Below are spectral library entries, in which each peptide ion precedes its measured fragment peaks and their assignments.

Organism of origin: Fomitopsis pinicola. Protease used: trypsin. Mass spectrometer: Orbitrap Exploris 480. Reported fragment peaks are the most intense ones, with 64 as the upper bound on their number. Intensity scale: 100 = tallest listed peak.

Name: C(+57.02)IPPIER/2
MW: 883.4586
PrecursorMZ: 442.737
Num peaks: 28
120.081 14
129.102 12
133.044 14 a1
136.076 18
137.867 6
147.114 9
158.964 23
159.353 6
161.038 7
173.556 6
175.119 26 y1
177.283 6
187.145 15
201.105 7
211.147 7
226.557 62
229.098 8
246.127 100 a2
252.899 12
274.122 9 b2
306.179 31 y5^2
348.885 15
366.897 8
417.243 6 y3
514.297 30 y4
611.350 99 y5
612.346 30
810.219 6
Estimated probability: 0.98